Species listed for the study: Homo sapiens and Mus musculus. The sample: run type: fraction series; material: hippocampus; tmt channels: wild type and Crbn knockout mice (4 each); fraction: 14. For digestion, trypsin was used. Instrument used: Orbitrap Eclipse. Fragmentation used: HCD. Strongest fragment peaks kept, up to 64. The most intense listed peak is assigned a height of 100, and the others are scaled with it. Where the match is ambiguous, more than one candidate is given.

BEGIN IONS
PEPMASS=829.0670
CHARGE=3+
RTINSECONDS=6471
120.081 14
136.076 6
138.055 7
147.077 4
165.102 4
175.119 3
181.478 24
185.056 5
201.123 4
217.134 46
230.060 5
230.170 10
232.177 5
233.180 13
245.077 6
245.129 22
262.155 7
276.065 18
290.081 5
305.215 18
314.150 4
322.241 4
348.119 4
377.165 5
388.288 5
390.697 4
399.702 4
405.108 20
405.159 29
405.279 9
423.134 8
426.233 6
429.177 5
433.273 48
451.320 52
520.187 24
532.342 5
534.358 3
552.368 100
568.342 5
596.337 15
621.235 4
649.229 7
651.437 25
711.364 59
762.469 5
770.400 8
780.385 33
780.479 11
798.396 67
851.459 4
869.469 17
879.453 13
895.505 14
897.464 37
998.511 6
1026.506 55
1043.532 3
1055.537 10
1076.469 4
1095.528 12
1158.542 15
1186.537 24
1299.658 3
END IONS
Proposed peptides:
- (tmtpro)-QYDSVEC(cam)PFC(cam)DEVTK(tmtpro)	very high, 99%
Mods: a TMTpro tag on the N-terminus, carbamidomethylation on C7, carbamidomethylation on C10 and a TMTpro tag on K15 | Molecular formula: C95[13C]14H167N21[15N]4O36S2 | Share of listed intensity explained: 84% | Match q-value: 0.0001 | Precursor neutral mass: 2484.179 Da | Order not fixed by the main ion series: P8-F9
Explained peaks: 552.368 y2 | 798.396 b4 | 711.364 b3 | 1026.506 b6 | 451.320 y1 | 433.273 b1 | 217.134 internal PF-CO | 897.464 b5 | 780.385 b4-H2O | 405.159 internal C(cam)PF | 651.437 y3 | 520.187 internal PFC(cam)D | 1186.537 b7 | 245.129 internal PF | 405.108 internal C(cam)DE | 276.065 internal C(cam)D | 305.215 tag ion | 869.469 a5 | 596.337 b2 | 1158.542 a7 | 895.505 y5 | 120.081 imm F | 879.453 b5-H2O | 780.479 y4 | 1055.537 y6 | 405.279 a1 | 770.400 a4 | 423.134 internal FC(cam)D | 649.229 internal PFC(cam)DE | 998.511 a6 | 136.076 imm Y | 245.077 internal DE | 762.469 y4-H2O | 568.342 a2 | 290.081 internal EC(cam) | 201.123 internal VT | 1299.658 y8 | 534.358 y2-H2O